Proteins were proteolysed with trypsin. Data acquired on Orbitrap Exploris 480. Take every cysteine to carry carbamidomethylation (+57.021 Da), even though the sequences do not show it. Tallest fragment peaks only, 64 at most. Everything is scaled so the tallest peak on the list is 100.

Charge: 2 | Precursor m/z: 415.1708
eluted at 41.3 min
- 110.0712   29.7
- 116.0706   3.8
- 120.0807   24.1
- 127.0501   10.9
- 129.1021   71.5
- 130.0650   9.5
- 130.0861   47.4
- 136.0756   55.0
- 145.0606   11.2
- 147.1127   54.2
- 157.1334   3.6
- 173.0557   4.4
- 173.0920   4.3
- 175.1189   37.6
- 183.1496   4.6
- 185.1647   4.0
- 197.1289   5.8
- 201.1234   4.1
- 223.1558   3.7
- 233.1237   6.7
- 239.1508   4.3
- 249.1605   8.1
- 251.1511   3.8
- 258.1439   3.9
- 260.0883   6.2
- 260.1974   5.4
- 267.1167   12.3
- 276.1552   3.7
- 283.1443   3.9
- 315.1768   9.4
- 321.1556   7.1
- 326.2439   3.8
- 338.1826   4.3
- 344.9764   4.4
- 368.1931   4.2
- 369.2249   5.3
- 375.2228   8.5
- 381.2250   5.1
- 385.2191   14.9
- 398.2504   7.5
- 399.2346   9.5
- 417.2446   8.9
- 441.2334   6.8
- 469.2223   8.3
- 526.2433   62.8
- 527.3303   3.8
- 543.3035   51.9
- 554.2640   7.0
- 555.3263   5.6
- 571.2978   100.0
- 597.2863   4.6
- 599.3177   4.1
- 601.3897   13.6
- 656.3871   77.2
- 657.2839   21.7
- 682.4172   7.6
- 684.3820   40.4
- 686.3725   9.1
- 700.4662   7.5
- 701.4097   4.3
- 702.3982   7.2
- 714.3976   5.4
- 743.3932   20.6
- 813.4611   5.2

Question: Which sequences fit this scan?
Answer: GDMGMYR
Reliability: firm

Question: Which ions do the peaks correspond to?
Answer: y1 (175.1189) | y2 (338.1826) | y3 (469.2223) | y4 (526.2433) | y5 (657.2839) | b2 (173.0557) | y2-NH3 (321.1556) | a2 (145.0606) | imm(Y) (136.0756)

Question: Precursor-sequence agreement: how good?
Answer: Since the calculated m/z is 415.1702, the error works out to +1.4 ppm.

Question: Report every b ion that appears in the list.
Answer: b2.

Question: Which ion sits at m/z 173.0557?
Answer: The peak at m/z 173.0557 is b2: the first 2 residues (GD), charge 1+.

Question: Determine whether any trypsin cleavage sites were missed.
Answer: No, none.